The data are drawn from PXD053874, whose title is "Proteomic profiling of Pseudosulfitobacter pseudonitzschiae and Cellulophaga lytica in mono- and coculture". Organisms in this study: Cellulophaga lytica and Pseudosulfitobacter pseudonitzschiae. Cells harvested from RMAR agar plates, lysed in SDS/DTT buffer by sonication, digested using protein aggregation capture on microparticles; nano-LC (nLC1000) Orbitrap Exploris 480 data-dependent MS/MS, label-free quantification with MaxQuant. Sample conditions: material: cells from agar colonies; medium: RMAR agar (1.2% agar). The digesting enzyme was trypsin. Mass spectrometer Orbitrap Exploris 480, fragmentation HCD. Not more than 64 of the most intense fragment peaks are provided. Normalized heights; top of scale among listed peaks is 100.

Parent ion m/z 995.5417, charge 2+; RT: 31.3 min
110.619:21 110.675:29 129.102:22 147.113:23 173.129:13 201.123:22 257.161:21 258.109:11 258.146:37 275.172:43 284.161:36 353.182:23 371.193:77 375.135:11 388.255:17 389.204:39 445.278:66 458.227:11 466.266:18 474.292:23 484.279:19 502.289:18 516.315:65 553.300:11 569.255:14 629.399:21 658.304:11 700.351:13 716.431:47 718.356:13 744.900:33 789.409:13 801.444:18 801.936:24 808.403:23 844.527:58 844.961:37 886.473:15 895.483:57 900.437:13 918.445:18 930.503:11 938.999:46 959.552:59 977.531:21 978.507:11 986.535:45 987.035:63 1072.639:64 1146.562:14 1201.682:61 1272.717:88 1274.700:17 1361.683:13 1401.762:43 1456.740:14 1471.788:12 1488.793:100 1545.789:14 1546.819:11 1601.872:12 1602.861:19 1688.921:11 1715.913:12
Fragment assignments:
* 147.113 = y1
* 275.172 = y2
* 388.255 = y3
* 445.278 = y4
* 516.315 = y5
* 629.399 = y6
* 716.431 = y7
* 844.527 = y8
* 959.552 = y9
* 1072.639 = y10
* 1201.682 = y11
* 1272.717 = y12
* 1401.762 = y13
* 1488.793 = y14
* 744.900 = y14++
* 1601.872 = y15
* 801.444 = y15++
* 1688.921 = y16
* 844.961 = y16++
* 895.483 = y17++
* 938.999 = y18++
* 201.123 = b2
* 389.204 = b4
* 502.289 = b5
* 918.445 = b9
* 1146.562 = b11
* 1361.683 = b13
* 1715.913 = b17
* 129.102 = y1-H2O
* 257.161 = y2-H2O
* 258.146 = y2-NH3
* 886.473 = y17-H2O++
* 284.161 = b3-H2O
* 371.193 = b4-H2O
* 484.279 = b5-H2O
* 700.351 = b7-H2O
* 900.437 = b9-H2O
* 173.129 = a2
* 474.292 = a5
* 986.535 = parent-H2O++
* 987.035 = parent-NH3++
Best hit: ISTSLSEAELDKSIAGLQK
Confidence in the match: near certain
Mods: none | Calculated mass: 1989.0630 Da | Error: +2.9 ppm | Bonds covered: 18 of 18 | Source protein: Mammalian cell entry related domain protein (Celly_2603, F0R9S5) | Location: 224-242 | Neutral mass: 1989.069 Da | Order not fixed by the main ion series: none